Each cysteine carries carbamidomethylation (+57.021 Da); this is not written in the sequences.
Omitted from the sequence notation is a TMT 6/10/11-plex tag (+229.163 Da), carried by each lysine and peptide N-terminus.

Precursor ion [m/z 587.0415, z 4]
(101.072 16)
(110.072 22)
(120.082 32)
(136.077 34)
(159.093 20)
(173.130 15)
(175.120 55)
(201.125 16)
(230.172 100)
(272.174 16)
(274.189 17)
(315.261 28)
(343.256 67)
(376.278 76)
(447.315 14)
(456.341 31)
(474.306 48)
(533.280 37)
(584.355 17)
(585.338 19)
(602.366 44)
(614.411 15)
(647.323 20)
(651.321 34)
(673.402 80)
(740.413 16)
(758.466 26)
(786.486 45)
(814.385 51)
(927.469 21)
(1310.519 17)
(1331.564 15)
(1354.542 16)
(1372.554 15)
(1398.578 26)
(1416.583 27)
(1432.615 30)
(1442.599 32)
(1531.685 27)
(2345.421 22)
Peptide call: TSDNAGDGTTTATVLAQSIVR with a calcium ion in place of two protons (+37.947 Da) (unlocalised)
Posterior probability: 0.40
Competing matches: anything else (confidence 0.60)
Neutral mass: 2344.137 Da
What each peak is:
ion	m/z
y1	175.120
y2	274.189
y4	474.306
y5	602.366
y6	673.402
y7	786.486
b3	533.280
b4	647.323
y5-H2O	584.355
y5-NH3	585.338
b13-H2O	1442.599
imm(Q)	101.072
intact tag	230.172

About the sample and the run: This sample is of Cupriavidus necator H16 origin. Sample details: strain: H16; material: cells. The proteins were cleaved with trypsin. What were the spectra measured on? Q Exactive. Peaks come from MaxQuant's processed lists, in which most multiply charged fragments are given as 1+.